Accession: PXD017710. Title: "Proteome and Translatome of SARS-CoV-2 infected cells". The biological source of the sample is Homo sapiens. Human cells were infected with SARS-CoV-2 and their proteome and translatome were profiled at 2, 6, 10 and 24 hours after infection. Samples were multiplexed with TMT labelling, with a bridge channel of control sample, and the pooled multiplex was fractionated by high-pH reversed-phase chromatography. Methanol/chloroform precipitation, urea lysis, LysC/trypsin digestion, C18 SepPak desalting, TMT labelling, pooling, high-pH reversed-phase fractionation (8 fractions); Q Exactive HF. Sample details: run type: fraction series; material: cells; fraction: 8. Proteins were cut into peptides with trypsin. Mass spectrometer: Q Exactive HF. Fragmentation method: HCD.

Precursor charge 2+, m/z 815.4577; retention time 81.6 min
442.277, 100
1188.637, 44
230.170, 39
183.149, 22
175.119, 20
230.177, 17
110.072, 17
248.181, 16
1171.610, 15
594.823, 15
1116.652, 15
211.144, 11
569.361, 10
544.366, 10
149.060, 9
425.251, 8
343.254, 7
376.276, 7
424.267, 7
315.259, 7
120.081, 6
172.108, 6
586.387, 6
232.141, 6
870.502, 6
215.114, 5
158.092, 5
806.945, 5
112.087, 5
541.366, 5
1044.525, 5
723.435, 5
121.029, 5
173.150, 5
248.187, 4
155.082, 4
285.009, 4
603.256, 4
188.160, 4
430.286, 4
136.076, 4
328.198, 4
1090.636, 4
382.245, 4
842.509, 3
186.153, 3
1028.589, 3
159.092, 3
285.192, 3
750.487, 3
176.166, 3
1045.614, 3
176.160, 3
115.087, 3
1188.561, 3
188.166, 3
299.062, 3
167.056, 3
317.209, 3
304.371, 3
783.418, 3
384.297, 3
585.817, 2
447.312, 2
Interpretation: (tmt)-LSRPGFWDPIGR (confident)
Theoretical neutral mass: 1628.8990 Da; Mass error: +1.1 ppm; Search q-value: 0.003; From protein: Acyl-CoA-binding domain-containing protein 5 (ACBD5, Q5T8D3); Location: 85-96; Taxon: Homo sapiens; Residues whose order the peaks leave open: P4-D8, P9-I10
Labelled peaks: 442.277 [y4], 1188.637 [b8], 230.170 [intact tag], 183.149 [internal-PI-CO], 175.119 [y1], 1171.610 [b8-NH3], 594.823 [b8 2+], 211.144 [internal-PI], 569.361 [b3-NH3], 425.251 [y4-NH3], 343.254 [b1], 424.267 [y4-H2O], 315.259 [a1], 120.081 [imm(F)], 586.387 [b3], 232.141 [y2], 870.502 [b6-NH3], 215.114 [y2-NH3], 158.092 [y1-NH3], 806.945 [precursor-NH3 2+], 112.087 [imm(R-NH3)], 1044.525 [y9], 723.435 [b5-NH3], 155.082 [internal-PG], 603.256 [internal-PGFWD], 430.286 [b2], 328.198 [y3-NH3], 159.092 [imm(W)], 585.817 [b8-H2O 2+]